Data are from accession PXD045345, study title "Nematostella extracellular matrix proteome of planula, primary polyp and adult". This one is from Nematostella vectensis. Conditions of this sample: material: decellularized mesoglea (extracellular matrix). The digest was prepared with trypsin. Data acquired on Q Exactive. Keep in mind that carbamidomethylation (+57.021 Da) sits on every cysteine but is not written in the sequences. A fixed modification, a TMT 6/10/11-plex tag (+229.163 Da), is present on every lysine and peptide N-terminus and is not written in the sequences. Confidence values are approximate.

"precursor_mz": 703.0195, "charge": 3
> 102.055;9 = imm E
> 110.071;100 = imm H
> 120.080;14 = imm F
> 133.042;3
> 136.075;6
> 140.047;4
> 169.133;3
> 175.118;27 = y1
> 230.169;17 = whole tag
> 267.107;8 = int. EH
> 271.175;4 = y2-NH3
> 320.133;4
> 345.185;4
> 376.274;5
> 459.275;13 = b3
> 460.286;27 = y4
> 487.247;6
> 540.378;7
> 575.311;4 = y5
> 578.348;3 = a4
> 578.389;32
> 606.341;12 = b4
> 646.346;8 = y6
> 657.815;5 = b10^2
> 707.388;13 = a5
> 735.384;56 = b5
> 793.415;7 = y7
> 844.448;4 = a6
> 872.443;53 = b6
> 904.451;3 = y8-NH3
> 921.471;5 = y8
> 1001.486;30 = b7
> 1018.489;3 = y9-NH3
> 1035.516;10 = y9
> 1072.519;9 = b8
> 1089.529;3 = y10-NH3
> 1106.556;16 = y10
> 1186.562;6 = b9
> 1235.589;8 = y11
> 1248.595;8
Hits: {"AGTFEHQ(deam)ANQFADTAIR": "very high, 99%"}
Modified residues: deamidation on Q7
Elemental formula: C89[13C]4H140N25[15N]O30
Matched intensity: 85%
Bonds covered: 12 of 16
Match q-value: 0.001
Neutral mass: 2106.037 Da